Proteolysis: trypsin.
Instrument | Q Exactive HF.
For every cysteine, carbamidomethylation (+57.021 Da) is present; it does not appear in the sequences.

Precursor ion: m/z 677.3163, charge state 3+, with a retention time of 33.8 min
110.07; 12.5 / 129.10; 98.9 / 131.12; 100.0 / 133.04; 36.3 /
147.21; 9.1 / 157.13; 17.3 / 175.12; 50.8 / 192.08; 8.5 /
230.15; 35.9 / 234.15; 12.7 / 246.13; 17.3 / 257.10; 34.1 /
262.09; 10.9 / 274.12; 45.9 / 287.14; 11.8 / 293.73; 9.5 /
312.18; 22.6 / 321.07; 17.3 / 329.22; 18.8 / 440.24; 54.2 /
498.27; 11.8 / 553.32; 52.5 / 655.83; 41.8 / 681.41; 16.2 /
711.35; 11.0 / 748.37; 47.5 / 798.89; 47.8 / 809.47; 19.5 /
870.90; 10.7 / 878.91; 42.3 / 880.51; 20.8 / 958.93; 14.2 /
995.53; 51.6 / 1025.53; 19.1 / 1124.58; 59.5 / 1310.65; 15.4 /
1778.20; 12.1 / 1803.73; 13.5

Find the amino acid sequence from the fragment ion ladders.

For precursor m/z 677.3163 and charge 3+: neutral mass 2028.927 Da.

y ladder (C-terminus first), start = water + proton (19.018):
y1 175.12: +156.10 = R
y2 312.18: +137.06 = H
y3 440.24: +128.06 = Q
y4 553.32: +113.08 = L/I
y5 681.41: +128.09 = K
y6 809.47: +128.06 = Q
y7 880.51: +71.04 = A
y8 995.53: +115.02 = D
y9 1124.58: +129.05 = E
y10 1310.65: +186.07 = W
Spacing between the final y ion and MH+: 719.28 = residues not identified by this step

These singly charged ions give only part of the sequence: [719.28 Da]WEDAQKLQHR. Read L as L or I.

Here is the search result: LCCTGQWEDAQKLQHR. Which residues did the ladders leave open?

- LC[Carbamidomethyl]C[Carbamidomethyl]TGQ: calculated 719.273, observed 719.28
Calculated mass 2028.926 Da; observed 2028.927 Da.

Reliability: 0.99
Annotation: 110.07 imm(H); 133.04 imm(C(cam)); 175.12 y1; 246.13 a2; 262.09 internal CT; 274.12 b2; 312.18 y2; 321.07 internal CC; 440.24 y3; 498.27 y8++; 553.32 y4; 655.83 y10++; 681.41 y5; 711.35 y11-NH3++; 748.37 y12++; 798.89 y13++; 809.47 y6; 878.91 y14++; 880.51 y7; 958.93 y15++; 995.53 y8; 1124.58 y9; 1310.65 y10